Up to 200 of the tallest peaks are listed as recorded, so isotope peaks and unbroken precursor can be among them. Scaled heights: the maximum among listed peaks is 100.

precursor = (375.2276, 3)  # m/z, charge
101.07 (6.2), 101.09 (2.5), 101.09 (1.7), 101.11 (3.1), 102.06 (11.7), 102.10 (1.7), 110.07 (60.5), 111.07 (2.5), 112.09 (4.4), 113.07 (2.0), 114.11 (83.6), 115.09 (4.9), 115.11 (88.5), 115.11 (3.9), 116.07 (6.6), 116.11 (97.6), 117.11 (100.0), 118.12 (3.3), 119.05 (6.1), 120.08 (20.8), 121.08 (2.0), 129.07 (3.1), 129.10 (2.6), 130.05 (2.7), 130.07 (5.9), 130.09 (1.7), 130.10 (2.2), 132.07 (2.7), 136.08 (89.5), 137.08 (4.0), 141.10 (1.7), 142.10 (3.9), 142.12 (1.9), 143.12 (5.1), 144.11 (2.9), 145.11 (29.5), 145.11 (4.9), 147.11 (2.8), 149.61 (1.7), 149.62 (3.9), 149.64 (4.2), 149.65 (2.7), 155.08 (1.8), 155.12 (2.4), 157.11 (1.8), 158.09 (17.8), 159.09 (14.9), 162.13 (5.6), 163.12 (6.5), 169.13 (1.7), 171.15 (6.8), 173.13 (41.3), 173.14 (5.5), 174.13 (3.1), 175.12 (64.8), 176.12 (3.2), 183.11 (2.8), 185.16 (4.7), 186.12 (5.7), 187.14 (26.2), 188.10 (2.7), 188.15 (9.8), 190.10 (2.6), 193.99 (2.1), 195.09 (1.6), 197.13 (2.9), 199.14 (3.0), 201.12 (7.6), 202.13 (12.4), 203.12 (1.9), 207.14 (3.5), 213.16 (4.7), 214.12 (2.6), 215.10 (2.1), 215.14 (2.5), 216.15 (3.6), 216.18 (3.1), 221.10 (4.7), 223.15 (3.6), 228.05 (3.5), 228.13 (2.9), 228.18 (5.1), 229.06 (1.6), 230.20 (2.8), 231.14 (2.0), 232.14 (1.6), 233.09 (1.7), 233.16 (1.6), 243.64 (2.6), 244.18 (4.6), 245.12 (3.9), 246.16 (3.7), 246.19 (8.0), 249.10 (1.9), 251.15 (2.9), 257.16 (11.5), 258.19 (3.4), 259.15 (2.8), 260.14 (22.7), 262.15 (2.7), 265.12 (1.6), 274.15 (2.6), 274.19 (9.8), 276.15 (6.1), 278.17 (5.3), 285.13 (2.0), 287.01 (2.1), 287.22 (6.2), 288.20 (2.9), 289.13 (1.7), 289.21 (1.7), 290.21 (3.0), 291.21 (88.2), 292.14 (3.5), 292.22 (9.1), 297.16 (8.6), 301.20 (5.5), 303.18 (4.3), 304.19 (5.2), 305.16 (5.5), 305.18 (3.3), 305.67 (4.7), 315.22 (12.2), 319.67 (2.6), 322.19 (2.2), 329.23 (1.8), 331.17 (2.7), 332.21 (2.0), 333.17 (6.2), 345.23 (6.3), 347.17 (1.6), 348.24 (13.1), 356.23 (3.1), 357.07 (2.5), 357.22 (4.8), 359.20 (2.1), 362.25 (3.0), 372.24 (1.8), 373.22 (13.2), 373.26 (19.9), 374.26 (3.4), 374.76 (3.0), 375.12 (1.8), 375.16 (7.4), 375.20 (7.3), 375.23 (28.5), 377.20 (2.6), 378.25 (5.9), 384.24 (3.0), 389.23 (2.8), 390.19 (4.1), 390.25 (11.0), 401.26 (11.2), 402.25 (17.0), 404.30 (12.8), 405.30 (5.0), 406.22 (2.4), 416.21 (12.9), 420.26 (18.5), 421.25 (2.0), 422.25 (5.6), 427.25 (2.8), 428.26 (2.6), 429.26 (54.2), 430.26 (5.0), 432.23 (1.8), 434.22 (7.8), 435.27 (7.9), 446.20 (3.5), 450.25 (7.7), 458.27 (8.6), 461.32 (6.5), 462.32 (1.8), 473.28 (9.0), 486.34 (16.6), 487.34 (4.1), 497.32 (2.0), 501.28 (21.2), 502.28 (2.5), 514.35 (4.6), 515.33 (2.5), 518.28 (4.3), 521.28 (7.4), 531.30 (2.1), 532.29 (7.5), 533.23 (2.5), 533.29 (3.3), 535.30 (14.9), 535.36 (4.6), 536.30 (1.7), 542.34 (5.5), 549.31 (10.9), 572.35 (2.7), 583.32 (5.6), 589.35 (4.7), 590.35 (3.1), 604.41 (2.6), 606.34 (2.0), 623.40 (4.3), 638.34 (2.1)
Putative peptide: (itraq4)-DLQHLVVR - 0.99
Modified residues: an iTRAQ 4-plex tag on the N-terminus
Explained intensity: 40%
Backbone bonds with an ion: 7 of 7
Protein's organism: Mus musculus
Observed mass: 1122.661 Da
Residues the ladder does not order: none
Annotated peaks:
175.12	y1+
274.19	y2+
373.26	y3+
486.34	y4+
623.40	y5+
260.14	b1+
373.22	b2+
501.28	b3+
638.34	b4+
319.67	b4++
157.11	y1-H2O+
158.09	y1-NH3+
257.16	y2-NH3+
356.23	y3-NH3+
345.23	a2+
473.28	a3+
101.07	Imm-Q
110.07	Imm-H
112.09	Imm-R-NH3
145.11	tag ion
114.11	tag reporter
115.11	tag reporter
115.11	tag reporter
116.11	tag reporter
117.11	tag reporter
111.07	Imm-H isotope
118.12	tag reporter isotope
176.12	y1+ isotope
374.26	y3+ isotope
487.34	y4+ isotope
502.28	b3+ isotope

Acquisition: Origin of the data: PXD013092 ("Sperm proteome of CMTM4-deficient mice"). The sample material stems from Mus musculus. Conditions of this sample: material: sperm; itraq mix: Cmtm4 knockout and wild type. Protease: trypsin. MS used: Q Exactive.